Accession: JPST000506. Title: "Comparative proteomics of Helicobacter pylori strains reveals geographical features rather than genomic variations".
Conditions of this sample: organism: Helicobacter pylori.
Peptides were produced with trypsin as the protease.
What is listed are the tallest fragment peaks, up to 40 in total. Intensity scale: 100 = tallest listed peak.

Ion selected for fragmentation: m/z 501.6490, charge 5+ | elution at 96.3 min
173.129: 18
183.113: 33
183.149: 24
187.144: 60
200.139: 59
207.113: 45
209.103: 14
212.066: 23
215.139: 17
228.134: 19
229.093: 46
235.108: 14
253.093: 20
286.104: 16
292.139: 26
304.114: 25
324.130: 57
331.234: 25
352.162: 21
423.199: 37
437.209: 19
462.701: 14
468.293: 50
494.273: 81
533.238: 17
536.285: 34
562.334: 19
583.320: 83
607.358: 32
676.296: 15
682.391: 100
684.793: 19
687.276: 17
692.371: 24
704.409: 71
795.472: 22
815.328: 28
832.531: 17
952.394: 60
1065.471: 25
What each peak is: 228.13 [y6+++], 286.10 [internal SES-H2O], 304.11 [internal SES], 324.13 [internal DHA], 331.23 [y3], 352.16 [internal VDH], 423.20 [internal VDHA], 437.21 [internal DHAI], 468.29 [y4], 533.24 [b8++], 583.32 [y5], 682.39 [y6], 684.79 [b11++], 687.28 [b5], 795.47 [y7], 815.33 [b6], 952.39 [b7], 1065.47 [b8]
Putative peptide: (+57.02)-AYEHEQHISESINNIVDHAIK (weak, 40%); else AYEH(+57.02)EQHISESINNIVDHAIK (very weak, 20%); else AYEHE(+57.02)QHISESINNIVDHAIK (very weak, 5%); else AYE(+57.02)HEQHISESINNIVDHAIK (very weak, 5%); else anything else (very weak, 30%)